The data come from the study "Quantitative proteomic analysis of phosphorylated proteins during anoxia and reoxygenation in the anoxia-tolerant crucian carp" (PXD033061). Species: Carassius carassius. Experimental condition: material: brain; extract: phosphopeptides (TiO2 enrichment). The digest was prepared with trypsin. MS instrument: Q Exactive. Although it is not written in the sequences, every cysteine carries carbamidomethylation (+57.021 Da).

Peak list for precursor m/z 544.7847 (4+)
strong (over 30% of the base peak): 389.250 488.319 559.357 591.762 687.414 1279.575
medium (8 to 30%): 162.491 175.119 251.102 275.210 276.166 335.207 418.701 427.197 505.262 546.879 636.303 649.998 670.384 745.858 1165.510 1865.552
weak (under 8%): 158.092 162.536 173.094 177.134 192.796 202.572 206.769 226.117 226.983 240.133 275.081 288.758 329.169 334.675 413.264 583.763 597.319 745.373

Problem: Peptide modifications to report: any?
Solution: No, none.

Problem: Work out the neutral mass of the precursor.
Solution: It comes to 2175.110 Da, via (m/z − 1.00728) × 4.

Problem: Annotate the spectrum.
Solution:
158.092,y1-NH3
175.119,y1
275.081,b2
276.166,y2
335.207,y6-H2O²⁺
389.250,y3
427.197,b11³⁺
488.319,y4
559.357,y5
591.762,b10²⁺
670.384,y6-NH3
687.414,y6
1279.575,b11

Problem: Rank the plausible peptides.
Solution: NCDVHKLEEGPPLQAVLTR
Chance of being right: 99%